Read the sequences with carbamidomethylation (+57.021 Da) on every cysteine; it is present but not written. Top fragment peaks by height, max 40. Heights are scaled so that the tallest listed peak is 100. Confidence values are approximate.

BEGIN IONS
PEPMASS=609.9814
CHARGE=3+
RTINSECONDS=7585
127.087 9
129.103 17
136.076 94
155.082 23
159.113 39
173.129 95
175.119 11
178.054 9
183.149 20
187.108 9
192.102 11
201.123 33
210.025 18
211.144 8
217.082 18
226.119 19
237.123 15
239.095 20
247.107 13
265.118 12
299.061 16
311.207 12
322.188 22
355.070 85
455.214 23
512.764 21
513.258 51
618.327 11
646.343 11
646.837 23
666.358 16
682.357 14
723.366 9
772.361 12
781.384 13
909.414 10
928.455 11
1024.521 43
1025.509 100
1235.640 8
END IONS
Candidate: SLYTAGPLPFN[Deamidated]SKEFR
Chance of being right: 99%
Modified residues: deamidation on N11
Theoretical neutral mass: 1826.9203 Da
Cleavages seen: 11 of 15
Observed mass: 1826.922 Da
Fragment assignments: y8 at 1025.509, a2 at 173.129, imm. Y at 136.076, y8++ at 513.258, b2 at 201.123, y11++ at 646.837, internal GP at 155.082, y2 at 322.188, internal PL-CO at 183.149, y3++ at 226.119, y5 at 666.358, internal YT-CO at 237.123, y12++ at 682.357, y6 at 781.384, internal YT-H2O at 247.107, internal YT at 265.118, y1 at 175.119, y10++ at 618.327, y7 at 928.455, internal GP-CO at 127.087, y10 at 1235.640, internal PL at 211.144

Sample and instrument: Sample source (organism): Arabidopsis thaliana. The protease used was trypsin. Mass spectrometer used: Q Exactive Plus.